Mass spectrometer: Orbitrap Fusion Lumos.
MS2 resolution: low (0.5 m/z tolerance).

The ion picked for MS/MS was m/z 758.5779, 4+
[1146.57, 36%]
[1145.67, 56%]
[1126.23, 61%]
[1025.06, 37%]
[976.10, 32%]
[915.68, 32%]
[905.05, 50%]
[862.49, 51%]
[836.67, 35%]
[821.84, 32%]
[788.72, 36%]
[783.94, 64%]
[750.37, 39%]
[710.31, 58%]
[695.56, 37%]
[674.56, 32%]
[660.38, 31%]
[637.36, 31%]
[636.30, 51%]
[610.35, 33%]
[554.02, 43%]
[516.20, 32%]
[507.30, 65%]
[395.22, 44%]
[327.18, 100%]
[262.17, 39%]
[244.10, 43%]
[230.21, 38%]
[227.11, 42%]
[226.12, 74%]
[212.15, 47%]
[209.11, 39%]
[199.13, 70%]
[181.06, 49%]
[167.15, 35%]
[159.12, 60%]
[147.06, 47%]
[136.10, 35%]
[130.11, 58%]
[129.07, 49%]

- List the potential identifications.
  ENPNDLGGWAAHGDRES(+79.97)PADLLEMNDK (prob. 99%)

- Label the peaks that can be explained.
  147.06: y1 | 159.12: imm W | 226.12: b2-H2O | 244.10: b2 | 262.17: y2 | 507.30: y4 | 636.30: y5 | 660.38: b13(2+) | 783.94: y21(3+) | 862.49: y7 | 1025.06: y18(2+) | 1126.23: y21-H3PO4(2+) | 1145.67: y10

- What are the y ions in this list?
  y1, y2, y4, y5, y7, y10, y18 and y21.

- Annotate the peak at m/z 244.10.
  m/z 244.10 is assigned as b2, that is, the first 2 residues (EN), charge 1+.